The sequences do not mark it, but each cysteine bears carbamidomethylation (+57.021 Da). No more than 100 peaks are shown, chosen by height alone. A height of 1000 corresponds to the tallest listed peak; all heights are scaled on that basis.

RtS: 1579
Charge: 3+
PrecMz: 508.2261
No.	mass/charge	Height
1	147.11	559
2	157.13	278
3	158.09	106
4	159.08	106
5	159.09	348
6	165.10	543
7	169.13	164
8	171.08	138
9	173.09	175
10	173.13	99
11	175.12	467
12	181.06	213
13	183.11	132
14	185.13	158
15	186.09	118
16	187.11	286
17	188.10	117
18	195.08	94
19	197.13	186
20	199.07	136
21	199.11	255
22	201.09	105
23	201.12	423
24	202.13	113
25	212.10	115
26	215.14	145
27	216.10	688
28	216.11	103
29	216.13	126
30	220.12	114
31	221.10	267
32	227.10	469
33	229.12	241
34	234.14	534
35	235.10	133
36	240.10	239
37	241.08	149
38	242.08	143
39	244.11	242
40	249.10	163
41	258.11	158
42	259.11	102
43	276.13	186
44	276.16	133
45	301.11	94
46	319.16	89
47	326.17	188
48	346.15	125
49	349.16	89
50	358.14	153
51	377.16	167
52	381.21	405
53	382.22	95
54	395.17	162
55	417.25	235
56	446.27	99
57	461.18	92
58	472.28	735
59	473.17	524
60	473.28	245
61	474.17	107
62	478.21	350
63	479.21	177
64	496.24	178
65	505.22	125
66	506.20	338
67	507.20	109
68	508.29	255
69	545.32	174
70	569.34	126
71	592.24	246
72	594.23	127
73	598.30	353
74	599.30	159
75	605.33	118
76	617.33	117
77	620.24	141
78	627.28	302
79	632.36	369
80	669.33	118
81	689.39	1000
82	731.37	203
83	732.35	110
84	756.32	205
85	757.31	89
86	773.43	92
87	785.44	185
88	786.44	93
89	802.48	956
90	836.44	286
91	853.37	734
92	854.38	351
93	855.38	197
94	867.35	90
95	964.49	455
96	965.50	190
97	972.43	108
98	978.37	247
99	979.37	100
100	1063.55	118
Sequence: FQEQHPEMDFSK
Est. probability: 0.99
Competing matches: none
Mods: none
Chemical formula: C67H95N17O22S
Calculated mass: 1521.6558 Da
Mass error: +0.4 ppm
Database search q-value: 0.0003
Ion assignments:
147.11,y1
216.13,y2-H2O
234.14,y2
259.11,b2-NH3
276.13,b2
381.21,y3
382.22,y3 M+1
496.24,y4
505.22,b8-H2O²⁺
627.28,y5
756.32,y6
853.37,y7
854.38,y7 M+1
855.38,y7 M+2
972.43,y8-H2O

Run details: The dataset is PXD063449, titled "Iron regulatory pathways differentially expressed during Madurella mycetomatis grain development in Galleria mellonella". Source species: Madurella mycetomatis. Sample conditions: strain: MM55; material: mycelia; treatment: iron limitation; time: 7 days; medium: iron-deplete yeast nitrogen base with glucose and glutamine, pH 6.5; extract: SDS lysate, FASP tryptic digest. The protein sample was treated with trypsin for digestion. MS instrument: Q Exactive | fragmentation: HCD.